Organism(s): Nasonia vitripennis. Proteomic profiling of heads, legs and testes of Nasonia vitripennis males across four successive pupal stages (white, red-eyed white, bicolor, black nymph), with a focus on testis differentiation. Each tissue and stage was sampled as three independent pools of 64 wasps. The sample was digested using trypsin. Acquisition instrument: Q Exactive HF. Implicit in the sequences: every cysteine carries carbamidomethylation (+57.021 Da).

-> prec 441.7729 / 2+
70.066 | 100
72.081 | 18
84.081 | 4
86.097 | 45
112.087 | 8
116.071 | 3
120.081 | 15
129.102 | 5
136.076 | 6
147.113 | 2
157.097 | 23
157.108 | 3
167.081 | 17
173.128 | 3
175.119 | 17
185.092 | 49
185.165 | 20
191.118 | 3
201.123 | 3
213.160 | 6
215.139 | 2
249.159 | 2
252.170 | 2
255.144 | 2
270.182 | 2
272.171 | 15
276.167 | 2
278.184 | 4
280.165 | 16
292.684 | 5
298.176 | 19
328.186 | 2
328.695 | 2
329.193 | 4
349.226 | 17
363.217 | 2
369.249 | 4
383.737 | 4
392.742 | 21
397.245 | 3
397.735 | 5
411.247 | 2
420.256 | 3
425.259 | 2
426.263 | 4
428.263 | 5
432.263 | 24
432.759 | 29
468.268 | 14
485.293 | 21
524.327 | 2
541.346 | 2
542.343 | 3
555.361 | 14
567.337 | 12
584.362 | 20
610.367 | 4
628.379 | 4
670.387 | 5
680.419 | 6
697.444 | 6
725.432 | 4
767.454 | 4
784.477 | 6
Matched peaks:
mz,ion
70.066,imm P
72.081,imm V
86.097,imm L/I
112.087,imm R-NH3
157.108,y1-H2O
175.119,y1
185.165,a2
213.160,b2
278.184,y5^2
328.186,b3
555.361,y5
670.387,y6
ID: VIDPVAIR - good
Theoretical neutral mass: 881.5335 Da; Explained intensity: 36%; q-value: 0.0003; Source protein: Bifunctional glutamate/proline--tRNA ligase (A0A7M7QFY7); Position in protein: 516-523